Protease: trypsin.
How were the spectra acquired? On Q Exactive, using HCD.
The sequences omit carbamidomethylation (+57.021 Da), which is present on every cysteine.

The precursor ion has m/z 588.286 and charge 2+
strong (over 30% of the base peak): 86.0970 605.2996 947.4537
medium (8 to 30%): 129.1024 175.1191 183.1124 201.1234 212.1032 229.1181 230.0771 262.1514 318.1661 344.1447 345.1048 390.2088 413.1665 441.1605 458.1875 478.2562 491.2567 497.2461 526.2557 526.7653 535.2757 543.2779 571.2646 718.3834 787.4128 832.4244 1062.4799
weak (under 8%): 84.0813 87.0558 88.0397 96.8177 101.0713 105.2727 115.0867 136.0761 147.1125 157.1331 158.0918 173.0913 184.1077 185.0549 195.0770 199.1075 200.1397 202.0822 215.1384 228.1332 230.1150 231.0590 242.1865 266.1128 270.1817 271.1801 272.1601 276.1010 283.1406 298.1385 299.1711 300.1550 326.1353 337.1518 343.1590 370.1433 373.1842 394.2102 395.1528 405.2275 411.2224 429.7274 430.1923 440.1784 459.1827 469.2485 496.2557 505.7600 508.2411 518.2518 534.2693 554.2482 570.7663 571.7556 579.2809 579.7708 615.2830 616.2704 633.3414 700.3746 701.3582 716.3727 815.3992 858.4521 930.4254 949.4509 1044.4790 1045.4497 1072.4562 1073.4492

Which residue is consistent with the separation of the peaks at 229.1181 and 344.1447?
A difference of 115.0266 is observed; it matches aspartate (D), residue mass 115.0269.

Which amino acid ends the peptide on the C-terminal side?
Arginine, R.

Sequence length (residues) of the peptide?
Residue count: 10.

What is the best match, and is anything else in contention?
LDDNINTQSR [99%]

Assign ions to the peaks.
605.2996  y5
86.0970  Imm-L/I
947.4537  y8
491.2567  y4
229.1181  b2
1062.4799  y9
718.3834  y6
201.1234  a2
458.1875  b4
832.4244  y7
175.1191  y1
262.1514  y2
344.1447  b3
390.2088  y3
441.1605  b4-NH3
230.0771  internal-DN
212.1032  internal-TQ-H2O
345.1048  internal-DDN
1045.4497  y9-NH3
930.4254  y8-NH3
430.1923  a4
554.2482  b5-NH3
579.7708  prec-NH3²⁺
101.0713  Imm-Q
87.0558  Imm-N
343.1590  internal-DNI
158.0918  y1-NH3
579.2809  prec-H2O²⁺
440.1784  b4-H2O
815.3992  y7-NH3
88.0397  Imm-D
701.3582  y6-NH3
326.1353  b3-H2O
202.0822  internal-DN-CO
231.0590  internal-DD
200.1397  internal-NI-CO
700.3746  y6-H2O
228.1332  internal-NI
1044.4790  y9-H2O
230.1150  internal-TQ
373.1842  y3-NH3

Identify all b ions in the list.
b2, b3 and b4.

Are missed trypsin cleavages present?
The peptide contains none.

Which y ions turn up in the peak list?
y1, y2, y3, y4, y5, y6, y7, y8 and y9.